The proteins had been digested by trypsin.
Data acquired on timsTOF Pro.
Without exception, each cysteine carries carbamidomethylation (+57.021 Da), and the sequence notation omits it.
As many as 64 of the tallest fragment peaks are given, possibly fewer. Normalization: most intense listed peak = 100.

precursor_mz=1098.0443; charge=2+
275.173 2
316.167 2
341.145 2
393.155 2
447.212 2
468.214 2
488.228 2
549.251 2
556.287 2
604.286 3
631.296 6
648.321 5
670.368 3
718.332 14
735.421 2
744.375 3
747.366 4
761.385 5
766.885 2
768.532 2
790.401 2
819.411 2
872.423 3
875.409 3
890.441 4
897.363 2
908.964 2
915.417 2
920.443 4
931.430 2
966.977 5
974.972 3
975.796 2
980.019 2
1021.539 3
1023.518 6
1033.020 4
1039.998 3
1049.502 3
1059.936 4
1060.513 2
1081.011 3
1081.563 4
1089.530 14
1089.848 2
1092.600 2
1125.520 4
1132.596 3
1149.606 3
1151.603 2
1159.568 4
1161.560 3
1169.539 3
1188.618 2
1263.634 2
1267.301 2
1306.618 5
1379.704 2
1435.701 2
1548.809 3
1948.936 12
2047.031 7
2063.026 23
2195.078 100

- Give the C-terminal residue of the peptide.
  Asparagine (N).

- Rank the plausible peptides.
  VFMNGVIQFINDVNDEKVN
Assignment confidence: 99%
Close rivals: none close

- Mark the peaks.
  2195.078 is p, 2063.026 is b18, 718.332 is y6, 1089.530 is p-NH3++, 1948.936 is y17, 631.296 is b6-NH3, 1023.518 is b18-NH3++, 1306.618 is y11, 648.321 is b6, 1159.568 is y10, 872.423 is b8-NH3, 1039.998 is y18-NH3++, 974.972 is y17++, 1132.596 is b10-NH3, 744.375 is b7-NH3, 604.286 is y5, 1149.606 is b10, 393.155 is internal-FMN, 1263.634 is b11, 915.417 is y8-NH3, 549.251 is b5